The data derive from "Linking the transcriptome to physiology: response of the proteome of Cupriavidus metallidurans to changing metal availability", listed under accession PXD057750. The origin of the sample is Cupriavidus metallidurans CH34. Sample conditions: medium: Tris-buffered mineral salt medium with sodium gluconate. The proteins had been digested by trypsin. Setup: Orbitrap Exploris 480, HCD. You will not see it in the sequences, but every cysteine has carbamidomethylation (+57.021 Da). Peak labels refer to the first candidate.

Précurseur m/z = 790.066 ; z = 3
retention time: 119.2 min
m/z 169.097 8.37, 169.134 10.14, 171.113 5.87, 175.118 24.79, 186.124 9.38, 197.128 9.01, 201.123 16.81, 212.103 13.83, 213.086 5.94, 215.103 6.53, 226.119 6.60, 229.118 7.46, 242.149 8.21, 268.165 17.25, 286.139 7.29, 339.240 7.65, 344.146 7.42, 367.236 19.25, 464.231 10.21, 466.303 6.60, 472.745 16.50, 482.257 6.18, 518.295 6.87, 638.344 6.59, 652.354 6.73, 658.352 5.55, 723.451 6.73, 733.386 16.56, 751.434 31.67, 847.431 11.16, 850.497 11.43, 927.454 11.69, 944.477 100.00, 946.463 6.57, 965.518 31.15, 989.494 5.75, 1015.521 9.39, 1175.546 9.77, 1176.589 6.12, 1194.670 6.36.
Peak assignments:
  175.118 y1
  518.295 y4
  733.386 y6
  847.431 y7
  944.477 y8
  472.745 y8++
  1015.521 y9
  1175.546 y10
  197.128 b2
  268.165 b3
  367.236 b4
  466.303 b5
  638.344 b7
  751.434 b8
  850.497 b9
  965.518 b10
  927.454 y8-NH3
  464.231 y8-NH3++
  169.134 a2
  339.240 a4
  169.097 internal PA
  171.113 internal AV
  201.123 internal DL-CO
  212.103 internal PN
  215.103 internal VN(deam)
  229.118 internal DL
  286.139 internal N(deam)GL
  344.146 internal DLD
  482.257 internal PAVVN(deam)
Peptide: VPAVVN(deam)GLVDLDCAPNTNTLER
Confidence: probable, 95%
Modified residues: deamidation on N6; Formula: C100H166N28O36S; Calculated mass: 2367.1740 Da; Intensity explained: 86%; Bonds covered: 15 of 21